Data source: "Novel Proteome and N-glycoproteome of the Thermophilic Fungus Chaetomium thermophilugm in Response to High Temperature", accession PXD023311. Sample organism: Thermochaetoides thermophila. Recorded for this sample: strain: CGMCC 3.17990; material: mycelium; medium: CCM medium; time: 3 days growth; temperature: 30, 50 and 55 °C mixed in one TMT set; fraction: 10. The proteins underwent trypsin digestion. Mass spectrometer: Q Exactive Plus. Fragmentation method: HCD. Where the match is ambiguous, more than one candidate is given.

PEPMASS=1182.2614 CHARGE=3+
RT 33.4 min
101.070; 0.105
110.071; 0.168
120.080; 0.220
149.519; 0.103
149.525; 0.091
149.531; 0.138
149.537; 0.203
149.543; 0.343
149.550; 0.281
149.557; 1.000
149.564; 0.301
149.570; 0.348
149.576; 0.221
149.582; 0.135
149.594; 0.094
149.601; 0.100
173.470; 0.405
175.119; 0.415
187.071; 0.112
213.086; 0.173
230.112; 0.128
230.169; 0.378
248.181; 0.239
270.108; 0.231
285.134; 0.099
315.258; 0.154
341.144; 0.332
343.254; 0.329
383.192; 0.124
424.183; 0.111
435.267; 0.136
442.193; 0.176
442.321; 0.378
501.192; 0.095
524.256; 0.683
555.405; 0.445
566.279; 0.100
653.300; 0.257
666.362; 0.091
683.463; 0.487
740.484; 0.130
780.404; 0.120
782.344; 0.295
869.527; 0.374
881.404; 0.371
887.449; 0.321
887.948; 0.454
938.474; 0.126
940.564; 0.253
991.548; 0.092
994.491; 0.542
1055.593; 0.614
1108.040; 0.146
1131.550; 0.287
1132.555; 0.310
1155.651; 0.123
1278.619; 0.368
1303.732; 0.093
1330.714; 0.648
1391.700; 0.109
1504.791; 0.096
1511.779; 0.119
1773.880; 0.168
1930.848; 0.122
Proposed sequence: (+229.16)-IVLQGEADQFPDQTPGDLIFHLVEEPHDR (secure)
Share of listed intensity explained: 68%
Bonds covered: 20 of 28
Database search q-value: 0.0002
Neutral mass: 3543.762 Da
Residues the ladder does not order: Q9-F10, P11-T14, P15-D17, P26-D28
Assignments: 101.070: Q immonium, 110.071: H immonium, 120.080: F immonium, 175.119: y1, 187.071: int GE, 213.086: int PD, 230.112: int QT, 230.169: intact tag, 270.108: int PGD, 285.134: int FH, 315.258: a1, 341.144: int PDQ, 343.254: b1, 383.192: int PGDL, 442.193: int PDQT, 442.321: b2, 524.256: y4, 555.405: b3, 566.279: y9++, 653.300: y5, 683.463: b4, 740.484: b5, 782.344: y6, 869.527: b6, 881.404: y7, 887.449: y15++, 887.948: y15++ 13C, 940.564: b7, 994.491: y8, 1055.593: b8, 1108.040: y19++, 1131.550: y9, 1132.555: y9 13C, 1278.619: y10, 1330.714: b10, 1391.700: y11, 1504.791: y12, 1773.880: y15